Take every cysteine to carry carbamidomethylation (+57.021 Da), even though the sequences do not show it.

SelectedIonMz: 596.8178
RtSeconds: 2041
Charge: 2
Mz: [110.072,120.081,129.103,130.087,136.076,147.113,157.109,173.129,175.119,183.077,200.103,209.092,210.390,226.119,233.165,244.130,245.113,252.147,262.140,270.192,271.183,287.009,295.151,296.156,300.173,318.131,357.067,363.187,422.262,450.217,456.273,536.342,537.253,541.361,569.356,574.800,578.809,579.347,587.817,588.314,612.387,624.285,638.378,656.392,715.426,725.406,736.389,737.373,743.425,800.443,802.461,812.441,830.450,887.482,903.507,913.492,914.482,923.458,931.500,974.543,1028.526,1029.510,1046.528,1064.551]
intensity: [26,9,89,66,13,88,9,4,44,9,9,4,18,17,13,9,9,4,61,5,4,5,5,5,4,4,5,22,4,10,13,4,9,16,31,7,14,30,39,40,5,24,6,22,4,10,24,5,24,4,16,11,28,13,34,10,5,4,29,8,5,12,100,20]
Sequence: RLWISSSTDK
How sure: 99%
Chemical formula: C52H85N15O17
Theoretical neutral mass: 1191.6248 Da
Explained intensity: 71%
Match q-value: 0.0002
From protein: DNA topoisomerase 3 (topB2, Q185E5)
Location: 129-138
Precursor neutral mass: 1191.621 Da
Stretches of unproven order: R1-L2
Assigned peaks: {"y1-H2O": 129.103, "y1-NH3": 130.087, "y1": 147.113, "y2-H2O": 244.130, "y2-NH3": 245.113, "y2": 262.140, "b2": 270.192, "internal-LW": 300.173, "y3": 363.187, "y4": 450.217, "b3": 456.273, "y5": 537.253, "a4": 541.361, "b4": 569.356, "precursor-H2O^2": 587.817, "precursor-NH3^2": 588.314, "y6": 624.285, "b5-H2O": 638.378, "b5": 656.392, "a6": 715.426, "b6-H2O": 725.406, "y7": 737.373, "b6": 743.425, "a7": 802.461, "b7-H2O": 812.441, "b7": 830.450, "a8": 903.507, "b8-H2O": 913.492, "b8-NH3": 914.482, "y8": 923.458, "b8": 931.500, "b9-H2O": 1028.526, "b9-NH3": 1029.510, "b9": 1046.528}

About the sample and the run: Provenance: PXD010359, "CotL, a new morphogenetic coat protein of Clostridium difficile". The sample was prepared from Clostridioides difficile 630. Proteins were digested with trypsin. The peptide ions were fragmented by HCD; the mass spectrometer was Q Exactive HF.